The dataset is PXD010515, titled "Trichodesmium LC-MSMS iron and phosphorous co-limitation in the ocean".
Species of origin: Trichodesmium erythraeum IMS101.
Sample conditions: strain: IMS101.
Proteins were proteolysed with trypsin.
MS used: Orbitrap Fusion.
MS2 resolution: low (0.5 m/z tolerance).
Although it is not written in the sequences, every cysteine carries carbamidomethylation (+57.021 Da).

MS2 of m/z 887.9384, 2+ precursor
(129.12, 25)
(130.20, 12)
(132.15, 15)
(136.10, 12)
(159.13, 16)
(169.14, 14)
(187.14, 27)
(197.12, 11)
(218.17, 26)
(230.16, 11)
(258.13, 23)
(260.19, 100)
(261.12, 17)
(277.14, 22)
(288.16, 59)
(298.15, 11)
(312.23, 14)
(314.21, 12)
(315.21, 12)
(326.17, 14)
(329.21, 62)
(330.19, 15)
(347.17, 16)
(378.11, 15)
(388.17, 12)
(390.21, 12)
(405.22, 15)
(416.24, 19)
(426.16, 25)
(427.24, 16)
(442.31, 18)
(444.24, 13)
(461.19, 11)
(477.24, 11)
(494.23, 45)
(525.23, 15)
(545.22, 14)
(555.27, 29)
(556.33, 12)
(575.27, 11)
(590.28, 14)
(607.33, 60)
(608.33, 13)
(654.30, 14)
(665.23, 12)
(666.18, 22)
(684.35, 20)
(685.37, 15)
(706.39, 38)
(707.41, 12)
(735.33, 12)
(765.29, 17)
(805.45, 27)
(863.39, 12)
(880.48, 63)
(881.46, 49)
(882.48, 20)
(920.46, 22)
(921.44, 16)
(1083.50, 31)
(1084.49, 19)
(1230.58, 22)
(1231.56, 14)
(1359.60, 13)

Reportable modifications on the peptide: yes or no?
No modifications to list.

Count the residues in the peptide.
The peptide is 14 residues long.

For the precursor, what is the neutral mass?
The m/z less the proton mass (1.00728), all multiplied by 2, is 1773.862 Da.

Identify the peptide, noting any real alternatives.
TWQEFYDVVLFEAK
Estimated probability: 0.99

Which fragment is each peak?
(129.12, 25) [y(1)-H2O]
(130.20, 12) [?]
(132.15, 15) [?]
(136.10, 12) [Y immonium]
(159.13, 16) [W immonium]
(169.14, 14) [?]
(187.14, 27) [?]
(197.12, 11) [?]
(218.17, 26) [y(2)]
(230.16, 11) [?]
(258.13, 23) [?]
(260.19, 100) [a(2)]
(261.12, 17) [?]
(277.14, 22) [?]
(288.16, 59) [b(2)]
(298.15, 11) [?]
(312.23, 14) [?]
(314.21, 12) [?]
(315.21, 12) [?]
(326.17, 14) [?]
(329.21, 62) [?]
(330.19, 15) [?]
(347.17, 16) [y(3)]
(378.11, 15) [?]
(388.17, 12) [a(3)]
(390.21, 12) [?]
(405.22, 15) [?]
(416.24, 19) [b(3)]
(426.16, 25) [?]
(427.24, 16) [?]
(442.31, 18) [?]
(444.24, 13) [?]
(461.19, 11) [?]
(477.24, 11) [y(4)-NH3]
(494.23, 45) [y(4)]
(525.23, 15) [?]
(545.22, 14) [b(4)]
(555.27, 29) [?]
(556.33, 12) [?]
(575.27, 11) [?]
(590.28, 14) [y(5)-NH3]
(607.33, 60) [y(5)]
(608.33, 13) [y(5) isotope]
(654.30, 14) [?]
(665.23, 12) [?]
(666.18, 22) [?]
(684.35, 20) [?]
(685.37, 15) [?]
(706.39, 38) [y(6)]
(707.41, 12) [y(6) isotope]
(735.33, 12) [?]
(765.29, 17) [?]
(805.45, 27) [y(7)]
(863.39, 12) [?]
(880.48, 63) [?]
(881.46, 49) [?]
(882.48, 20) [?]
(920.46, 22) [y(8)]
(921.44, 16) [y(8) isotope]
(1083.50, 31) [y(9)]
(1084.49, 19) [y(9) isotope]
(1230.58, 22) [y(10)]
(1231.56, 14) [y(10) isotope]
(1359.60, 13) [y(11)]

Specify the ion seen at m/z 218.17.
That peak, m/z 218.17, is y(2): the last 2 residues (AK), charge 1+.